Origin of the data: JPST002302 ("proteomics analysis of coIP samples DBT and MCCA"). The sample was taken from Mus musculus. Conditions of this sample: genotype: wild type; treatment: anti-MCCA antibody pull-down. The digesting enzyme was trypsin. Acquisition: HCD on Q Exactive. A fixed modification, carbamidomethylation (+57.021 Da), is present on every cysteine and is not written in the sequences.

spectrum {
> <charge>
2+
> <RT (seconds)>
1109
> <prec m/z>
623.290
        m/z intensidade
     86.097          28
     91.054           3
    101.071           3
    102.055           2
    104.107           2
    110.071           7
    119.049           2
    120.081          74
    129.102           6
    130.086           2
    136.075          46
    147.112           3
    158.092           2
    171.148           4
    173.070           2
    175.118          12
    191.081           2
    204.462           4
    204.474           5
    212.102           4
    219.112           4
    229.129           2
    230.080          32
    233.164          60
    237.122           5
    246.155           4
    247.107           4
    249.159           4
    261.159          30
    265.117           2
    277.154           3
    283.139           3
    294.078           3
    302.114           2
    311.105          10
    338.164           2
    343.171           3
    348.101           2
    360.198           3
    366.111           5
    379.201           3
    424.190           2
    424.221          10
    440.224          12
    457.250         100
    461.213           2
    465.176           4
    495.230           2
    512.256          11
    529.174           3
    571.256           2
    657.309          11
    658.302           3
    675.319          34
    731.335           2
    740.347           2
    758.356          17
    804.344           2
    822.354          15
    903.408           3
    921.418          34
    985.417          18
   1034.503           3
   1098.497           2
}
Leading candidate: FLYM[Oxidation]W[Dioxidation]PNAR 90%
Modified residues: oxidation on M4 and dioxidation on W5
Molecular formula: C58H80N14O15S
Calculated monoisotopic mass: 1244.5648 Da
Matched intensity: 79%
Bond coverage: 8 of 8
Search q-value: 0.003
Protein's organism: Mus musculus
Residues the ladder does not order: none
Assigned peaks:
  175.118 y1+
  246.155 y2+
  360.198 y3+
  457.250 y4+
  229.129 y4++
  675.319 y5+
  338.164 y5++
  822.354 y6+
  985.417 y7+
  1098.497 y8+
  261.159 b2+
  424.221 b3+
  571.256 b4+
  158.092 y1-NH3+
  343.171 y3-NH3+
  440.224 y4-NH3+
  758.356 y6-CH4SO+
  921.418 y7-CH4SO+
  1034.503 y8-CH4SO+
  233.164 a2+
  212.102 int. PN
  249.159 int. LY-CO
  277.154 int. LY
  283.139 int. PNA
  311.105 int. YM[Oxidation]
  366.111 int. M[Oxidation]W[Dioxidation]
  424.190 int. LYM[Oxidation]
  529.174 int. YM[Oxidation]W[Dioxidation]
  86.097 imm L/I
  120.081 imm F
  136.075 imm Y